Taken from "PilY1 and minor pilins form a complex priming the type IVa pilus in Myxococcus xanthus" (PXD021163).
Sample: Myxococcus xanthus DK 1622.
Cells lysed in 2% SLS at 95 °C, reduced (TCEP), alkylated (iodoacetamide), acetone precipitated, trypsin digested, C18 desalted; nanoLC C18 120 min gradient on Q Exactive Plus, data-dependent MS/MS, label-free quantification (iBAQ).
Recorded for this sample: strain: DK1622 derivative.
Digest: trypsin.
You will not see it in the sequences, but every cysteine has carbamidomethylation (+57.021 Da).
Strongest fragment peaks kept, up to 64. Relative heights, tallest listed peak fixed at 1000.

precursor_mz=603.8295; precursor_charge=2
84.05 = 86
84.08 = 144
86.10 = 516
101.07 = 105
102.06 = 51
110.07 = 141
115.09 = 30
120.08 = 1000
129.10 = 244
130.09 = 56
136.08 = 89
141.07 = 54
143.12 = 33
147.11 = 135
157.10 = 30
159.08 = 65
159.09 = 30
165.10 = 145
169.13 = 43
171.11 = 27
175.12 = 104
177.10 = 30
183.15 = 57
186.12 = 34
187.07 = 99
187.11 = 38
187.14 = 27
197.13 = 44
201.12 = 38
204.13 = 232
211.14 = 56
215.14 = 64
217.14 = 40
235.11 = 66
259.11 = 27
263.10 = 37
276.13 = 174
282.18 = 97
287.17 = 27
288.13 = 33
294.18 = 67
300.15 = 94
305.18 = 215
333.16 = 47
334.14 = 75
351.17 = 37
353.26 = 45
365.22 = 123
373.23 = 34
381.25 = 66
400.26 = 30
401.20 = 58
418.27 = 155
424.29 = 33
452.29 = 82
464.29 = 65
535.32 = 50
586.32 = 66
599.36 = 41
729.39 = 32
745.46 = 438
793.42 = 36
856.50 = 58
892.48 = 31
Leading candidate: ADFQPLAVAFK
Match confidence: 99%
Mass error: -0.0 ppm
Matched intensity: 65%
Source protein: Glycine--tRNA ligase beta subunit (glyS, Q1D7R9)
Residues: 580-590
Species: Myxococcus xanthus
Ion assignments: 84.05 (imm Q-NH3) | 84.08 (imm K-NH3) | 86.10 (imm L/I) | 101.07 (imm Q) | 120.08 (imm F) | 129.10 (y1-H2O+) | 130.09 (y1-NH3+) | 143.12 (internal-AV-CO) | 147.11 (y1+) | 159.08 (a2+) | 171.11 (internal-AV) | 183.15 (internal-PL-CO) | 187.07 (b2+) | 211.14 (internal-PL) | 235.11 (internal-DF-CO) | 263.10 (internal-DF) | 276.13 (internal-FQ) | 282.18 (internal-PLA) | 294.18 (y2+) | 334.14 (b3+) | 365.22 (y3+) | 373.23 (y7++) | 381.25 (internal-PLAV) | 452.29 (internal-PLAVA) | 464.29 (y4+) | 535.32 (y5+) | 599.36 (internal-PLAVAF) | 745.46 (y7+) | 856.50 (y8-NH3+)